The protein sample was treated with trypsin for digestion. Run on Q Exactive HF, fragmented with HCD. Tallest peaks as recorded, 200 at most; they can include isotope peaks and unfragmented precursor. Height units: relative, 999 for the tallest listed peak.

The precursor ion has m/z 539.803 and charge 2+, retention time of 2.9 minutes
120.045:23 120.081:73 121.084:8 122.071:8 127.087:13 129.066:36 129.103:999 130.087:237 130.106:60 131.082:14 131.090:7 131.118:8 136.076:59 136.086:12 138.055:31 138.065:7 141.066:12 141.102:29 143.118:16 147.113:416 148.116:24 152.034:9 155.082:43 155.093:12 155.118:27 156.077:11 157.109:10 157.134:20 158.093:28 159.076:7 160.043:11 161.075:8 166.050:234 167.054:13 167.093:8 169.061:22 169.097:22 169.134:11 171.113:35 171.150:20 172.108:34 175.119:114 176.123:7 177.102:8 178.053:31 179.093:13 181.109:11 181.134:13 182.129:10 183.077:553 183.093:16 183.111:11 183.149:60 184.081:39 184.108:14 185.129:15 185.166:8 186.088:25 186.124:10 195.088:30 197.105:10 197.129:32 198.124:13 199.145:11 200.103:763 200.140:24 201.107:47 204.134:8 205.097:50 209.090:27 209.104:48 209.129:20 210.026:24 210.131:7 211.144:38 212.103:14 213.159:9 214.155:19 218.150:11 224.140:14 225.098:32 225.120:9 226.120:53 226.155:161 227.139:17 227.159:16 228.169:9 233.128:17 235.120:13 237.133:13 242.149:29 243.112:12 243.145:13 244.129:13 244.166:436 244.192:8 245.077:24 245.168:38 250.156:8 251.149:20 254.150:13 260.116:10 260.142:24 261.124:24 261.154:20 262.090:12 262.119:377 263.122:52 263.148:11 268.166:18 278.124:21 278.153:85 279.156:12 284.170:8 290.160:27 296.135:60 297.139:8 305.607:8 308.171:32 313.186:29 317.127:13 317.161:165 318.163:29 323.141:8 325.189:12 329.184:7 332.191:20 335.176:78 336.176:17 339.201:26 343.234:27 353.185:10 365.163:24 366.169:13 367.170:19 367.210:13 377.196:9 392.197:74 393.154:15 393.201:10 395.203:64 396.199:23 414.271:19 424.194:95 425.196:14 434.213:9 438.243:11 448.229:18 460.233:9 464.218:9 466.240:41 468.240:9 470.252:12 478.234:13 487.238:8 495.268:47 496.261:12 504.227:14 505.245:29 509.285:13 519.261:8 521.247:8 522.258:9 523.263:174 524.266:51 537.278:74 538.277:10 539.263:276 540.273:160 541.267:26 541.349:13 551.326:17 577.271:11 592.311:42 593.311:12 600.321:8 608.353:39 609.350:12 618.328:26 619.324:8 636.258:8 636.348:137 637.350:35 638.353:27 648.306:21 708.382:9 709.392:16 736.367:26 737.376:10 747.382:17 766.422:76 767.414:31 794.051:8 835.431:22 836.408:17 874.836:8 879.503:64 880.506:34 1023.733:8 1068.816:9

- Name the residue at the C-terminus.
  K = lysine.

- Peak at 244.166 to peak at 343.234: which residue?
  A residue mass of 99.068, that of valine (V), matches the observed gap of 99.068.

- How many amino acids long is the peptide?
  Peptide length = 11 residues.

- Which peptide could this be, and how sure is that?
  AQLGASHAVPK (99%)

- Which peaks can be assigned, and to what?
  129.103 y1-H2O | 200.103 b2 | 183.077 b2-NH3 | 244.166 y2 | 147.113 y1 | 130.087 y1-NH3 | 226.155 y2-H2O | 766.422 y8 | 879.503 y9 | 395.203 int(SHAV) | 296.135 int(ASH) | 130.106 y1-H2O 13C | 201.107 b2 13C | 245.168 y2 13C | 880.506 y9 13C | 172.108 a2 | 308.171 int(HAV) | 242.149 int(LGA) | 313.186 b3 | 343.234 y3 | 736.367 b8 | 148.116 y1 13C | 835.431 b9 | 278.124 int(ASH-H2O) | 648.306 b7-NH3 | 367.170 int(ASHA) | 414.271 y4 | 268.166 int(AVP) | 551.326 y5 | 227.139 y2-NH3 | 227.159 y2-H2O 13C | 709.392 y7 | 737.376 b8 13C | 353.185 b4-NH3 | 708.382 a8 | 297.139 int(ASH) 13C | 131.090 y1-NH3 13C | 329.184 int(LGAS)

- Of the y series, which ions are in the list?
  y1, y2, y3, y4, y5, y7, y8 and y9.

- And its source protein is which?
  Carbamoyl phosphate synthase large chain (carB, A0AAW7I623, Aeromonas bestiarum), residues 930 to 940.

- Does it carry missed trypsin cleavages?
  None present.